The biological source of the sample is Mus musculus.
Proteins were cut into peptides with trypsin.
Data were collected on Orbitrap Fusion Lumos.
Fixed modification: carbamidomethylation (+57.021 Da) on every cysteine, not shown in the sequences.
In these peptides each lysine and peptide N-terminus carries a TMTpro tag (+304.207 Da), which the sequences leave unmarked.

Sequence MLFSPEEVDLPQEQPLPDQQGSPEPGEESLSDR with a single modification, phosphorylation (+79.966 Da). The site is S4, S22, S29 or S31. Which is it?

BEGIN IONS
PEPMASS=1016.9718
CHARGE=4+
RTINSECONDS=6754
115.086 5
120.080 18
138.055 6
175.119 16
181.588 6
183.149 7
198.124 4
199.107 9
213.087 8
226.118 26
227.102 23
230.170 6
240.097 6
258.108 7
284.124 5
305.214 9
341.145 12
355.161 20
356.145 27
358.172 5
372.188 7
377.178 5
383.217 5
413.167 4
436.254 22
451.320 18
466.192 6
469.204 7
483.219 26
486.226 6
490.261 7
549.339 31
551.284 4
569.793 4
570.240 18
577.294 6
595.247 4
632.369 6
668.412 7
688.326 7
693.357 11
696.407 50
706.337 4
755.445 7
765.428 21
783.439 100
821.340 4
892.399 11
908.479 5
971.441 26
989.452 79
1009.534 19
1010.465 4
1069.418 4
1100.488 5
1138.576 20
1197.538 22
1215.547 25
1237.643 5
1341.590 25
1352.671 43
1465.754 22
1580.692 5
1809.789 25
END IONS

The site turns out to be S22: MLFSPEEVDLPQEQPLPDQQGS[Phospho]PEPGEESLSDR. The modification must be on S22, not on S29, to fit y8 at 892.399, y9 at 989.452 and y11 at 1215.547. On the basis of y8 at 892.399, y9 at 989.452 and y11 at 1215.547, the site that fits is S22, not S31. Compatible with b4 at 783.439, b9 at 1352.671 and b10 at 1465.754: S22. Not compatible: S4.

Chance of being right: 99%
Fragment assignments:
imm. F: 120.08
y1: 175.12
internal PQ-CO: 198.12
internal PE-CO: 199.11
internal PD: 213.09
internal PQ: 226.12
internal PE: 227.10
internal QE-H2O: 240.10
internal QE: 258.11
internal EPG: 284.12
whole tag: 305.21
internal PDQ: 341.15
internal PQE: 355.16
internal PEE: 356.15
y3: 377.18
internal EPGE: 413.17
b1: 436.25
internal PDQQ: 469.20
internal PQEQ: 483.22
y9-H2O++: 486.23
y4: 490.26
b2: 549.34
internal PLPDQ: 551.28
internal PEEVD: 570.24
y5: 577.29
a3: 668.41
y6-H2O: 688.33
internal PQEQPL: 693.36
b3: 696.41
y6: 706.34
a4: 755.45
b4-H2O: 765.43
b4: 783.44
y8: 892.40
y9-H2O: 971.44
y9: 989.45
b6: 1009.53
y19-H3PO4++: 1010.47
y10-H2O: 1100.49
b7: 1138.58
y11-H2O: 1197.54
y11: 1215.55
b8: 1237.64
y13-H3PO4: 1341.59
b9: 1352.67
b10: 1465.75
y17-H3PO4: 1809.79